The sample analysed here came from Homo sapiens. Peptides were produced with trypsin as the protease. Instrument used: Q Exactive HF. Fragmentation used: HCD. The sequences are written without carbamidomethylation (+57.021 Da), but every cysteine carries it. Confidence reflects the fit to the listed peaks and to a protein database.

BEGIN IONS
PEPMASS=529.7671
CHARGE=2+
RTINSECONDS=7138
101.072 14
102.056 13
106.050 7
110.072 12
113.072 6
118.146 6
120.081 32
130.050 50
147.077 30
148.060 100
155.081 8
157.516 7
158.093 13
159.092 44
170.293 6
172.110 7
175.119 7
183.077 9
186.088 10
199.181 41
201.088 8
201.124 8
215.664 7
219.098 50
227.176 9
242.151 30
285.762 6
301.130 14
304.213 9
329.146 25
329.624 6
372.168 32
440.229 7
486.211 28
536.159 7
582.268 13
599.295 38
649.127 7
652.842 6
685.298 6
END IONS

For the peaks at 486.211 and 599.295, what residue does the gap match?
The gap amounts to 113.084; the matching residue is leucine or isoleucine (L/I) at residue mass 113.084.

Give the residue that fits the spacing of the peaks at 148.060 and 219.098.
Gap 71.038: alanine (A), residue mass 71.037.

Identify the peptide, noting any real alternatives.
  NAWNIIQAE (99%)

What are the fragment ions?
Imm-Q: 101.072
Imm-E: 102.056
y1-H2O: 130.050
y1: 148.060
a2: 158.093
Imm-W: 159.092
b2: 186.088
internal II-CO: 199.181
y2-H2O: 201.088
y2: 219.098
internal II: 227.176
internal IQ: 242.151
internal WN: 301.130
y3-H2O: 329.146
b3: 372.168
b4: 486.211
b5-NH3: 582.268
b5: 599.295

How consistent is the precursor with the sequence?
Using the theoretical m/z of 529.7669, one obtains an error of +0.4 ppm.

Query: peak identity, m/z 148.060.
m/z 148.060 is assigned as y1, that is, the last residue (E), charge 1+.